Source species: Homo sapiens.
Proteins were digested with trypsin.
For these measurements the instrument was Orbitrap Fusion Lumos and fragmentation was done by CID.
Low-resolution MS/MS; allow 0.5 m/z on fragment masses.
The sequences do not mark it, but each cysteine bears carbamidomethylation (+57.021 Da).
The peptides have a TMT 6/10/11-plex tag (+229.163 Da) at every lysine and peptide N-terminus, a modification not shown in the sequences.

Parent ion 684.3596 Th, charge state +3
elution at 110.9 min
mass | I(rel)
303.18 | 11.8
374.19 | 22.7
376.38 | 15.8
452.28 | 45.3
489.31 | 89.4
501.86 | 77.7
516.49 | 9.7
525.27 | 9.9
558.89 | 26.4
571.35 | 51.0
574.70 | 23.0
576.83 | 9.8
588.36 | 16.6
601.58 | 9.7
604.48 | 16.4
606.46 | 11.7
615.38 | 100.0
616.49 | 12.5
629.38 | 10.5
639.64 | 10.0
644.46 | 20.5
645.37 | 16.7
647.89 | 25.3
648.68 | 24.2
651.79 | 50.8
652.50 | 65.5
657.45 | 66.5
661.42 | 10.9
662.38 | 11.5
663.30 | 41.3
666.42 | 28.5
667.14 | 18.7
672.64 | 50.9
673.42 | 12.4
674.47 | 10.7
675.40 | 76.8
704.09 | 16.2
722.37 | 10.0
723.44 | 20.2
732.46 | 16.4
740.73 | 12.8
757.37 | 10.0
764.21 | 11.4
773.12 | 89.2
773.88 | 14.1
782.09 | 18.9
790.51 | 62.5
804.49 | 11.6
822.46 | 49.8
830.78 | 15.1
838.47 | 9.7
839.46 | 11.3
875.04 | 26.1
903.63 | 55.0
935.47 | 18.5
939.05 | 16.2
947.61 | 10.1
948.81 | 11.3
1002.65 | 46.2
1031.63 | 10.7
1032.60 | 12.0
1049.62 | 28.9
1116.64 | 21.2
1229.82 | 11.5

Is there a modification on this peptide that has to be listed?
Yes. The peptide carries the following: oxidation on M11.

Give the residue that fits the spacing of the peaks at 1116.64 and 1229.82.
Peak-to-peak difference 113.18; matches leucine or isoleucine (L/I), residue mass 113.08.

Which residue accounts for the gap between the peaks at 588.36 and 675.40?
Between the peaks lies a gap of 87.04, matching serine (S), for which the residue mass is 87.03.

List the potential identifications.
1. SSTVGEIVNLM[Oxidation]SVDAQR - almost certain

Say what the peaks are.
  303.18 y2
  374.19 y3
  489.31 y4
  588.36 y5
  675.40 y6
  822.46 y7
  935.47 y8
  1049.62 y9
  525.27 y9²⁺
  604.48 b4
  661.42 b5
  790.51 b6
  903.63 b7
  1002.65 b8
  501.86 b8²⁺
  1116.64 b9
  558.89 b9²⁺
  1229.82 b10
  615.38 b10²⁺
  732.46 b12²⁺
  782.09 b13²⁺
  839.46 b14²⁺
  875.04 b15²⁺
  939.05 b16²⁺
  571.35 y5-NH3
  657.45 y6-H2O
  804.49 y7-H2O
  1032.60 y9-NH3
  606.46 b10-H2O²⁺
  723.44 b12-H2O²⁺
  773.12 b13-H2O²⁺
  376.38 a2

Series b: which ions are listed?
b4, b5, b6, b7, b8, b9, b10, b12, b13, b14, b15 and b16.

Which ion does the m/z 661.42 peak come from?
What appears at m/z 661.42 is b5, namely the first 5 residues (SSTVG), charge 1+.